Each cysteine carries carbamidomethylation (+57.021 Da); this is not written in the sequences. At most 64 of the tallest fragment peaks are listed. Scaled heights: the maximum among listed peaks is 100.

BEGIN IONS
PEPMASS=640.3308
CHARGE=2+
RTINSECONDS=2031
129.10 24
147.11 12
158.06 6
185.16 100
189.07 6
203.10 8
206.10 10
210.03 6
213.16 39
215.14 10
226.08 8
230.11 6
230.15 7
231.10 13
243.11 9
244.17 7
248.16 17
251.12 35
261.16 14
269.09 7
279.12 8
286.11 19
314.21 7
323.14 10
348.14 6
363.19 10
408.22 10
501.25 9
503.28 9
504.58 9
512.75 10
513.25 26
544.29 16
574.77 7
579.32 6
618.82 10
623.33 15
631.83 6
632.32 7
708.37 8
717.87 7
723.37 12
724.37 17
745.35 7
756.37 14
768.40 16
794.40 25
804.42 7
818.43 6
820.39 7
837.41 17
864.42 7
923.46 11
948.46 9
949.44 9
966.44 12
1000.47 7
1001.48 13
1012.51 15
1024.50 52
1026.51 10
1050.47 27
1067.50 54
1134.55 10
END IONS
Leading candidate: VITEEEK(carb)NFK [90%]
Elemental formula: C56H90N14O20
Calculated mass: 1278.6456 Da
Intensity explained: 35%
Cleavages seen: 7 of 9
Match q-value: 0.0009
Source protein: Large ribosomal subunit protein eL13 (Rpl13, P47963)
Protein positions: 168-177
Precursor neutral mass: 1278.647 Da
Order not fixed by the main ion series: V1-I2, N8-F9
Explained peaks:
ion	m/z
y1-H2O	129.10
y1	147.11
a2	185.16
b2	213.16
b3	314.21
y3	408.22
y4	579.32
y5	708.37
y6-NH3	820.39
y6	837.41
y7	966.44
y8-NH3	1050.47
y8	1067.50

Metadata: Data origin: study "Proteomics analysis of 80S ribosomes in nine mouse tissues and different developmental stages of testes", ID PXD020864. The biological source of the sample is Mus musculus. The study profiles the protein composition of 80S monosomes purified from nine adult mouse tissues to look for tissue-specific ribosome heterogeneity. It also profiles testes at 1, 2, 3 and 4 weeks after birth to follow ribosome composition during testis development. Recorded for this sample: material: kidney; time: adult; extract: 80S ribosome (monosome) proteins. Proteolysis was carried out with trypsin. The spectra come from Orbitrap Fusion Lumos, and fragmentation was by HCD.